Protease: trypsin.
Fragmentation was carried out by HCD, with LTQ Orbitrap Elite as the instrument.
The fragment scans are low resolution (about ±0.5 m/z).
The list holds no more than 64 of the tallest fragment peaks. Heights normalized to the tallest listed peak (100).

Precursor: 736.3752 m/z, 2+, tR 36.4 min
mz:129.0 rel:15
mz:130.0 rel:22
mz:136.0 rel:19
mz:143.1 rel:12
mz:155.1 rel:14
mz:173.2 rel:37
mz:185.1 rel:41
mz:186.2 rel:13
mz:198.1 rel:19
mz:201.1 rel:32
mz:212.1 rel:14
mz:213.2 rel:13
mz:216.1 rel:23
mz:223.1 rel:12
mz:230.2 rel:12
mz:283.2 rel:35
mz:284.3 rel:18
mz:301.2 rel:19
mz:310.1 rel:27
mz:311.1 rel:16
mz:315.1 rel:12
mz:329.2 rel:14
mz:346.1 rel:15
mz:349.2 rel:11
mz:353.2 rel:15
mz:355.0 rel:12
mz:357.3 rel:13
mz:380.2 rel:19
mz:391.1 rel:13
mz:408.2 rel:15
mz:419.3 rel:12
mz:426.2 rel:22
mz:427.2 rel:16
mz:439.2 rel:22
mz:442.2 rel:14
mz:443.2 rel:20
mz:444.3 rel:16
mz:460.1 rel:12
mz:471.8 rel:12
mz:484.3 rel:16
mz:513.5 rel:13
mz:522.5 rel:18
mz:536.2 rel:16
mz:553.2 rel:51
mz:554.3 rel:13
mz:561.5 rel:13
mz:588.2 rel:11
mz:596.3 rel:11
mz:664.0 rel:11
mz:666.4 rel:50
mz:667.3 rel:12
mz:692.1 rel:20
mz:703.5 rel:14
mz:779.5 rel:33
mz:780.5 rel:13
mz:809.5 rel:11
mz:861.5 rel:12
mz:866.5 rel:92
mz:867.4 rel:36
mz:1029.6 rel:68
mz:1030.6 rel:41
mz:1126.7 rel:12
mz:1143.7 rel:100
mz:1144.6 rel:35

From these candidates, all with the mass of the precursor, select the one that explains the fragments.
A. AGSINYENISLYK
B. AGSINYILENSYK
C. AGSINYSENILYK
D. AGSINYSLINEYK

Answer: D

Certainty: almost certain, 99%
Fragment ions: 310.1 y(2)+, 439.2 y(3)+, 553.2 y(4)+, 666.4 y(5)+, 779.5 y(6)+, 866.5 y(7)+, 1029.6 y(8)+, 1143.7 y(9)+, 129.0 b(2)+, 216.1 b(3)+, 329.2 b(4)+, 443.2 b(5)+, 536.2 y(4)-NH3+, 198.1 b(3)-H2O+, 426.2 b(5)-NH3+, 301.2 a(4)+, 136.0 immonium Y, 554.3 y(4)+ iso1, 667.3 y(5)+ iso1, 780.5 y(6)+ iso1, 867.4 y(7)+ iso1, 1030.6 y(8)+ iso1, 1144.6 y(9)+ iso1